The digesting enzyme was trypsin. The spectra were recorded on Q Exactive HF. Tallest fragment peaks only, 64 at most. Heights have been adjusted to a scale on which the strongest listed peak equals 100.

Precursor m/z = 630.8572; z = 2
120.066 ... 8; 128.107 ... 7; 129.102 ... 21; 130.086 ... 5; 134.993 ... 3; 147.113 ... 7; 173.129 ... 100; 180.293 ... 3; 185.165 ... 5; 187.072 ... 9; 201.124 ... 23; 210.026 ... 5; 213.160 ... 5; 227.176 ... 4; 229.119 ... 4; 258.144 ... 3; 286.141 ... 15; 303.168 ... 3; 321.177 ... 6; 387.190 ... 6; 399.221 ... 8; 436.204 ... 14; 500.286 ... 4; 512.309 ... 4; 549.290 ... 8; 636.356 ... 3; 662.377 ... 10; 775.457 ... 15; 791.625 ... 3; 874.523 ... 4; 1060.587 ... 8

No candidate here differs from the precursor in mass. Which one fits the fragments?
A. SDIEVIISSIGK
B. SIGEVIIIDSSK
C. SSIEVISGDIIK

Option B. Matched fragment ions of the b and y series: 1 for A, 11 for B and 1 for C.

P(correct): 0.99
Ions assigned:
147.113 y1
321.177 y3
436.204 y4
549.290 y5
662.377 y6
775.457 y7
874.523 y8
1060.587 y10
201.124 b2
258.144 b3
387.190 b4
129.102 y1-H2O
130.086 y1-NH3
303.168 y3-H2O
173.129 a2
185.165 int. VI-CO
187.072 int. GE
213.160 int. VI
227.176 int. II
229.119 int. EV
286.141 int. GEV
399.221 int. IGEV